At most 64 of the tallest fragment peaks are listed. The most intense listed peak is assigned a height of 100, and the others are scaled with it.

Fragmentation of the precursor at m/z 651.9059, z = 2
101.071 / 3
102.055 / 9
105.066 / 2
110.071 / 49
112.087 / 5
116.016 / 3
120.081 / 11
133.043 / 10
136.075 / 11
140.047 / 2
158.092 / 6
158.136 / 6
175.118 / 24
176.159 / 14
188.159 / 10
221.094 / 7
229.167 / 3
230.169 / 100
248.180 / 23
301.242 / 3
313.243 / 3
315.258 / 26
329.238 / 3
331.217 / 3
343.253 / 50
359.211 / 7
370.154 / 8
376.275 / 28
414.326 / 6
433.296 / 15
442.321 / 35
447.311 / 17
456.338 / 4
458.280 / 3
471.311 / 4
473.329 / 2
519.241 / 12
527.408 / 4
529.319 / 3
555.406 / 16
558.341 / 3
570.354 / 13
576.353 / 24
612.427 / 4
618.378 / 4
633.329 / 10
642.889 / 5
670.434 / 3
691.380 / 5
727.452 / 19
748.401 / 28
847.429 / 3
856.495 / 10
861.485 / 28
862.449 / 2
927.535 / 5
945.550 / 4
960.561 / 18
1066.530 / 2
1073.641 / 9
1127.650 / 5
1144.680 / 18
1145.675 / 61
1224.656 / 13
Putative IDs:
1. [+229.1629]-LVIGDEAK[+229.1629] [99%]
Elemental formula: C53[13C]8H105N11[15N]2O17; Calculated mass: 1301.7960 Da; Error: +0.9 ppm; Share of listed intensity explained: 51%; Bond coverage: 7 of 7; Source protein: 1-phosphatidylinositol-5-phosphate 4-kinase (NEMVEDRAFT_v1g237340, A7SKP4); Taxon: Nematostella vectensis
Peaks accounted for: cleaved tag (230.169) | b(1) (343.253) | b(2) (442.321) | y(5) (748.401) | y(6) (861.485) | y(1) (376.275) | a(1) (315.258) | y(3) (576.353) | b(5) (727.452) | y(7) (960.561) | y(2) (447.311) | b(3) (555.406) | b(6) (856.495) | E immonium (102.055) | a(2) (414.326) | b(7) (927.535) | y(4) (691.380) | b(4) (612.427) | a(3) (527.408) | y(3)-H2O (558.341)

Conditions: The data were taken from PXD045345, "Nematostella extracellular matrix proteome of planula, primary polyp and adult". The sample analysed here came from Nematostella vectensis. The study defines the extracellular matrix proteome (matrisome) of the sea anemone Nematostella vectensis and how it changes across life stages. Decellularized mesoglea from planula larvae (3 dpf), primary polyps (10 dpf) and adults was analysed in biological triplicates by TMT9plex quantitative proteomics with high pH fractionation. Recorded for this sample: material: decellularized mesoglea (extracellular matrix). Protein digestion was performed with trypsin. Instrument | Q Exactive.